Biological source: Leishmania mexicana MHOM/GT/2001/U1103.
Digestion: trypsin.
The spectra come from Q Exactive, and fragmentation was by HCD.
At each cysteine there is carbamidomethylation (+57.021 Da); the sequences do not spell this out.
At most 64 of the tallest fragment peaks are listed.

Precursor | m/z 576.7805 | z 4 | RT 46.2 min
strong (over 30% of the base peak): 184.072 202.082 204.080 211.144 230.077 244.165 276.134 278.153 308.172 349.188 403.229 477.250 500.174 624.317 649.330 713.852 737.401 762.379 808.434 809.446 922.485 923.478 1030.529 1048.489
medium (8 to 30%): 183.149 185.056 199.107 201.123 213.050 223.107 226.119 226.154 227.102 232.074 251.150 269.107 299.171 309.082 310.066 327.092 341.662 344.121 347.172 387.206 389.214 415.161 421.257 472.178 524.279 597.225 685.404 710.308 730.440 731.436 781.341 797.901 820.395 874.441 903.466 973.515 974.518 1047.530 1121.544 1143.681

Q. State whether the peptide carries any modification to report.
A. The answer is no.

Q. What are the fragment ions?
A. y3 +VER at 403.23, y8^2 at 524.28, y10^2 +SY at 649.33, y11^2 +E at 713.85, y12^2 +P at 762.38, y13^2 +A at 797.90, b2 +CA at 232.07, b4 +MH at 500.17, b5 +P at 597.23, b6 +I at 710.31, b7 +A at 781.34, y6-NH3 at 820.40, y8-NH3 at 1030.53, a2 at 204.08, a4 at 472.18

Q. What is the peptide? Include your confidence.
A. CAMHPIAPESYPLYRDVER
Confidence: almost certain
Other contenders: -

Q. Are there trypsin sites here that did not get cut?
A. Total missed: 1 (after R15).